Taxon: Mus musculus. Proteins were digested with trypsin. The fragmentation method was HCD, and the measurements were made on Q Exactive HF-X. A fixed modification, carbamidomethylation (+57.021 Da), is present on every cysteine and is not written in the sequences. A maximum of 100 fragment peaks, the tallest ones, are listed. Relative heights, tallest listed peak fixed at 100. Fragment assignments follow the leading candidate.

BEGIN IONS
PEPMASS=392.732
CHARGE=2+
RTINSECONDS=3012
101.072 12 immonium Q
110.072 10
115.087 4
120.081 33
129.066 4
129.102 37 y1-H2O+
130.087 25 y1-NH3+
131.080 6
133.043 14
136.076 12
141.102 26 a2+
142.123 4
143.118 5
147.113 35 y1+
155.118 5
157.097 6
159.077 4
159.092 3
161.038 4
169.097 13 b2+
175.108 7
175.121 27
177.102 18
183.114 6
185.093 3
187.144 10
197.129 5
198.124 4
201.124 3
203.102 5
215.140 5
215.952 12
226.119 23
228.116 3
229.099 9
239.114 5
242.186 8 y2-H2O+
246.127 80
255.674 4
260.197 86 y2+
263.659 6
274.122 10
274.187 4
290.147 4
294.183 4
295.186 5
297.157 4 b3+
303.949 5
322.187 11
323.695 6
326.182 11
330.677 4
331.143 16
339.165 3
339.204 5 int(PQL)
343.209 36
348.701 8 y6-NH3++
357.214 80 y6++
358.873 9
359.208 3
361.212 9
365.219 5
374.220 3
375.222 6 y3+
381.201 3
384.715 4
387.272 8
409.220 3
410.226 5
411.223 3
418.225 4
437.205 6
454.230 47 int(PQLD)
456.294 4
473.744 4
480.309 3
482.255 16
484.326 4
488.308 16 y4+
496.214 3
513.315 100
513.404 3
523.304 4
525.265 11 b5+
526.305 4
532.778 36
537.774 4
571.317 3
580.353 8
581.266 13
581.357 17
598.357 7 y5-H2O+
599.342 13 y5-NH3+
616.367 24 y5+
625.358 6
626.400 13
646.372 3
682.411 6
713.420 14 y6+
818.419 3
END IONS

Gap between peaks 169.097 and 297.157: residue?
It works out to 128.060, which fits glutamine (Q) (residue mass 128.059).

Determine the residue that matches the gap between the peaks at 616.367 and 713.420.
The residue mass of proline (P) is 97.053, which matches the gap of 97.053.

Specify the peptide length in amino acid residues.
Its length is 7 residues.

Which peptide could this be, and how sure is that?
#1 APQLDLK, very high, 99%
Another precursor seems to contribute: CLGIPAR, charge 2, m/z 393.72; its peaks: 175.121 (y1+), 274.122 (b2+), 331.143 (b3+), 343.209 (y3+), 456.294 (y4+), 513.315 (y5+), 626.400 (y6+)